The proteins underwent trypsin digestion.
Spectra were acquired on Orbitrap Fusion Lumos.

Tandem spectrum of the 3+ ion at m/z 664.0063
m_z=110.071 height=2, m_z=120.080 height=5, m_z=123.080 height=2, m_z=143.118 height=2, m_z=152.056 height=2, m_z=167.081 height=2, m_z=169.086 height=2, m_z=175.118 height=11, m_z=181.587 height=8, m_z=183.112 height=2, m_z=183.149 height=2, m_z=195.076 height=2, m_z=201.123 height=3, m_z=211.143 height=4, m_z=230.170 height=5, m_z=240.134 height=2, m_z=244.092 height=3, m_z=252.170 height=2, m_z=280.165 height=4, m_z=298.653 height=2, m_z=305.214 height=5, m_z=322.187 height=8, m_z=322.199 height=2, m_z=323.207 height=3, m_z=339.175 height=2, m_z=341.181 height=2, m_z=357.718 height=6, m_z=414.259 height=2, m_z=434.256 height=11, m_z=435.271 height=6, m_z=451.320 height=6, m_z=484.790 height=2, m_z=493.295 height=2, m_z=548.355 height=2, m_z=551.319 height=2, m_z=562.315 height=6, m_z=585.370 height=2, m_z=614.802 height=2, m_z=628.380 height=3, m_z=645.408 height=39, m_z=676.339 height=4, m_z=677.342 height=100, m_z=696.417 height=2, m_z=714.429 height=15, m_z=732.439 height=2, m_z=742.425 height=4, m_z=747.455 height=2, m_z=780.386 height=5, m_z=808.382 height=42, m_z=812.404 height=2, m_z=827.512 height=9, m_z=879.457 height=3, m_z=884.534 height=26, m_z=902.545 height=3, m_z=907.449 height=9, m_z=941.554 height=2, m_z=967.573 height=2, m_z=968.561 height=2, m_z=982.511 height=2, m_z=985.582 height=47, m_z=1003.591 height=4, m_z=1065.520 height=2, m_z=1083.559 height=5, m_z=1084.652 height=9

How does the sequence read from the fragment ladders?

With m/z 664.0063 and charge 3+, the precursor has a neutral mass of 1988.997 Da.

We read the y series from the C-terminus, starting from water plus a proton (19.018):
y1 175.118: +156.100 = R
y2 322.187: +147.069 = F
y3 435.271: +113.084 = L/I
y4 548.355: +113.084 = L/I
y5 645.408: +97.053 = P
y6 812.404: +166.996 = S(+79.97)
y8 982.511: +170.107 = maybe A + V, or G + L/I; order not shown
y9 1083.559: +101.048 = T
Delta mass, final y ion to intact peptide (MH+): 906.45 = residues left unassigned

The b series is read from the N-terminus and starts from a proton (1.007):
b1 434.256: +433.249 = E with the terminal +304.21
b2 562.315: +128.059 = Q
b3 677.342: +115.027 = D
b4 808.382: +131.040 = M
b5 907.449: +99.067 = V
b7 1065.520: +158.071 = maybe A + S, or G + T; order not shown

Between the cleavages of b 1065.520 and y 982.511, by the precursor mass: 57.02 = G
Between the cleavages of b 1065.520 and y 812.404, by the precursor mass: 113.09 = L/I

Answer: the peptide is [TMTpro]-EQDMVTGLS[Phospho]PLLFR, with calculated mass 1988.997 Da. Note that the steps do not separate L from I.

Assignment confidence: 0.99
Fragment annotation: 120.080 (immonium F), 175.118 (y1), 183.112 (internal-VT-H2O), 183.149 (internal-PL-CO), 201.123 (internal-VT), 211.143 (internal-PL), 244.092 (internal-QD), 305.214 (intact tag), 322.187 (y2), 323.207 (y5++), 357.718 (y6-H3PO4++), 414.259 (y7-H3PO4++), 434.256 (b1), 435.271 (y3), 493.295 (y9-H3PO4++), 548.355 (y4), 562.315 (b2), 628.380 (y5-NH3), 645.408 (y5), 677.342 (b3), 714.429 (y6-H3PO4), 780.386 (a4), 808.382 (b4), 812.404 (y6), 827.512 (y7-H3PO4), 879.457 (a5), 884.534 (y8-H3PO4), 907.449 (b5), 982.511 (y8), 985.582 (y9-H3PO4), 1065.520 (b7), 1083.559 (y9), 1084.652 (y10-H3PO4)